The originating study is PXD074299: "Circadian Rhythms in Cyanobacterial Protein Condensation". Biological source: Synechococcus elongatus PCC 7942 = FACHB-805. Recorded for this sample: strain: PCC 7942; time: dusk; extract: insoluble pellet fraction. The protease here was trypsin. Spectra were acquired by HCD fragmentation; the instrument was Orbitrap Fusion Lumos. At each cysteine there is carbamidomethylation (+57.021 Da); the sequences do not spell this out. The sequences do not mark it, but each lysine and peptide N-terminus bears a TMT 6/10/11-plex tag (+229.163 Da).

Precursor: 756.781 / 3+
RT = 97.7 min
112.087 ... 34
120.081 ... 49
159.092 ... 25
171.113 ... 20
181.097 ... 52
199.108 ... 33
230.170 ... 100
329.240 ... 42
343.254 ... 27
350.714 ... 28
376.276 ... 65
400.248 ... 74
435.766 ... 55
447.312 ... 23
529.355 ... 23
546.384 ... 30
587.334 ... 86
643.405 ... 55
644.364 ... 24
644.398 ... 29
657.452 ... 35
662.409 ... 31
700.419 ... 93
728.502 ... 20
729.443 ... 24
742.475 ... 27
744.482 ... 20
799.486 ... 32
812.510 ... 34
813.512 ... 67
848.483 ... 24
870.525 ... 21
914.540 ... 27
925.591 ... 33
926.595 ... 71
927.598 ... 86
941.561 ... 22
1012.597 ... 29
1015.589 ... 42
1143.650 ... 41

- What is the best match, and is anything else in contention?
  GATQIVAAALQTNVATAILGR, confident

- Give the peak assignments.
  112.087 [imm(R-NH3)], 230.170 [cleaved tag], 587.334 [b4], 700.419 [b5], 799.486 [b6], 870.525 [b7], 914.540 [y9], 941.561 [b8], 1012.597 [b9], 1015.589 [y10], 1143.650 [y11]
Likely also present: VIGYWFTIGQESPLAK/3 at m/z 756.43, with 376.276 [y1], 447.312 [y2], 657.452 [y4], 662.409 [b4], 744.482 [y5], 848.483 [b5]